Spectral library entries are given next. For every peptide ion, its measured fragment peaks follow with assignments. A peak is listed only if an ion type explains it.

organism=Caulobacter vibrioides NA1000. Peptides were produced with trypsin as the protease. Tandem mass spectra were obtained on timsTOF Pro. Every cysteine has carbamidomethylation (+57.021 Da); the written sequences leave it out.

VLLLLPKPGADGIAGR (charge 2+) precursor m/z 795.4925
213.158:10 [b2]
326.244:127 [b3]
340.261:34 [internal LLL]
439.327:189 [b4]
453.341:27 [internal LLLL]
471.257:10 [y10^2]
473.283:74 [y5]
519.790:41 [y11^2]
524.419:20 [a5]
552.405:34 [b5]
576.331:73 [y12^2]
659.358:15 [y7]
689.416:48 [y14^2]
786.486:15 [prec-18^2]
813.422:160 [y9]
1038.565:325 [y11]
1117.706:11 [b11]
1151.648:29 [y12]
1264.753:36 [y13]
1589.973:1000 [prec]
Chance of being right: 99%

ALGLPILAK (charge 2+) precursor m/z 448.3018
218.150:12 [y2]
242.148:98 [b3]
268.165:83 [internal GLP]
324.227:189 [internal LPI]
331.234:194 [y3]
381.249:164 [internal LGLP]
395.267:141 [internal PILA]
424.290:31 [a5]
444.314:47 [y4]
452.287:34 [b5]
537.374:76 [a6]
541.371:1000 [y5]
565.371:108 [b6]
654.453:98 [y6]
711.477:805 [y7]
824.567:48 [y8]
Chance of being right: 99%